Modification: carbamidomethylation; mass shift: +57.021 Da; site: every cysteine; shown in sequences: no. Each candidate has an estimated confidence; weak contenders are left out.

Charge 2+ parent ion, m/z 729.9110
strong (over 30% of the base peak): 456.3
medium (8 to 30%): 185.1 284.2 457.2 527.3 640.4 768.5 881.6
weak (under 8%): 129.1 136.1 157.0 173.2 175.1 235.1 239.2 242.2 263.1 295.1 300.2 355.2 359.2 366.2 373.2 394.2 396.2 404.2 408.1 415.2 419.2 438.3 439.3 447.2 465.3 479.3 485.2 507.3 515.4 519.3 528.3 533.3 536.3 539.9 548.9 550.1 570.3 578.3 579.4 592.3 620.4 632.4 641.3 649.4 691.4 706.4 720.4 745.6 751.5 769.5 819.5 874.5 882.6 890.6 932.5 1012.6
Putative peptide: ALVYMLQIAPPSR
Match probability: 0.99
Mods: none; Chemical formula: C67H111N17O17S; Precursor mass error: +0.7 ppm; Matched intensity: 72%; Backbone bonds with an ion: 10 of 12; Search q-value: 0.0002; Neutral mass: 1457.807 Da
Fragment matches:
136.1 → immonium Y
175.1 → y(1)
185.1 → b(2)
284.2 → b(3)
359.2 → y(3)
419.2 → a(4)
438.3 → y(4)-H2O
447.2 → b(4)
456.3 → y(4)
457.2 → y(4) M+1
527.3 → y(5)
528.3 → y(5) M+1
578.3 → b(5)
579.4 → b(5) M+1
640.4 → y(6)
641.3 → y(6) M+1
691.4 → b(6)
768.5 → y(7)
769.5 → y(7) M+1
819.5 → b(7)
881.6 → y(8)
882.6 → y(8) M+1
932.5 → b(8)
1012.6 → y(9)

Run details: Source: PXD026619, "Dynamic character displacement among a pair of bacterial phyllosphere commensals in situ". Species in the dataset: Rhizobium sp. Leaf68 and Sphingomonas sp. Leaf257. Proteins were subjected to digestion with trypsin. Data were collected with HCD fragmentation on Orbitrap Fusion. Fragments were measured at unit resolution, so match them within 0.5 m/z.